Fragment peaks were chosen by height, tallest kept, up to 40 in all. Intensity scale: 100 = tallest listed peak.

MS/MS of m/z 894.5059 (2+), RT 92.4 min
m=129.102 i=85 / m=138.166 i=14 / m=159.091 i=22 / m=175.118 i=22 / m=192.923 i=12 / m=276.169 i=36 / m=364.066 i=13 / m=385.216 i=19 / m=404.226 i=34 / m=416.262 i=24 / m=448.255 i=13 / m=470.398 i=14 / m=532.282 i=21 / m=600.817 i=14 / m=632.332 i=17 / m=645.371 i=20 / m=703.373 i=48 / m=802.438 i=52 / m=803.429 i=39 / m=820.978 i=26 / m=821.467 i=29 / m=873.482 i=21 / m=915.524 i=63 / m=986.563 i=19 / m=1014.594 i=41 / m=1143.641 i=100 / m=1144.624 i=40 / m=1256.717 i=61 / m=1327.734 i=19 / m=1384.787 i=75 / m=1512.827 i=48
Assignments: 175.12 y1; 276.17 b2; 385.22 internal-KQGA; 404.23 b3; 416.26 y4; 532.28 b5; 632.33 y6; 645.37 b6; 703.37 y7; 802.44 y8; 820.98 y16 2+; 873.48 b8; 915.52 y9; 986.56 b9; 1014.59 y10; 1143.64 y11; 1256.72 y12; 1327.73 y13; 1384.79 y14; 1512.83 y15
Likeliest peptide: FKQGAIEVLVATDVAAR, secure
Monoisotopic mass: 1786.9941 Da
Bonds covered: 13 of 16
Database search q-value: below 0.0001
Protein's organism: Bacillus atrophaeus
Observed mass: 1786.997 Da
Order not fixed by the main ion series: T12-D13, V14-A16

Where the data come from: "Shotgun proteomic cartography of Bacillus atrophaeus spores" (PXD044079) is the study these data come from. The sample material stems from Bacillus atrophaeus ATCC 9372. Recorded for this sample: strain: ATCC 9372; material: spores; extract: SDS-PAGE single band, trypsin digest. The sample was digested using trypsin. Spectra from Q Exactive HF.